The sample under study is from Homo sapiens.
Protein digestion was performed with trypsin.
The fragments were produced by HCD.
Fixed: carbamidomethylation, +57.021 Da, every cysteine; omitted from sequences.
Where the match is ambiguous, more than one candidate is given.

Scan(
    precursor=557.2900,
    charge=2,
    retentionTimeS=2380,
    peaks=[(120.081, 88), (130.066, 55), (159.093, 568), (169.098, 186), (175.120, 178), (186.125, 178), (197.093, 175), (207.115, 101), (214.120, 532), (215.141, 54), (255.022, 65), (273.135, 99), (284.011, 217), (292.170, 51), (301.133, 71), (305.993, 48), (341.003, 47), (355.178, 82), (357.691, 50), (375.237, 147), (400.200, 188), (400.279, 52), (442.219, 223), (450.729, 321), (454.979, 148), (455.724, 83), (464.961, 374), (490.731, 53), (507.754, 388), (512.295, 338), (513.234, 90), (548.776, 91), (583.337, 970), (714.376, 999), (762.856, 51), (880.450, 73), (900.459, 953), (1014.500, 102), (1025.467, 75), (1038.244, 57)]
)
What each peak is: y1 at 175.120; y3 at 375.237; y4 at 512.295; y5 at 583.337; y5^2+ at 292.170; y6 at 714.376; y6^2+ at 357.691; y7 at 900.459; y7^2+ at 450.729; y8 at 1014.500; y8^2+ at 507.754; b2 at 214.120; b3 at 400.200; y7-NH3^2+ at 442.219; b2-NH3 at 197.093; b4-H2O at 513.234; a2 at 186.125; precursor-NH3^2+ at 548.776; internal-NW-CO at 273.135; internal-NW at 301.133; imm W at 159.093
Suggested sequence: VNWMAHTVR
Posterior probability: 0.99
Other contenders: none
Chemical formula: C49H76N16O12S; Error: +9.4 ppm; Share of listed intensity explained: 78%; Neutral mass: 1112.565 Da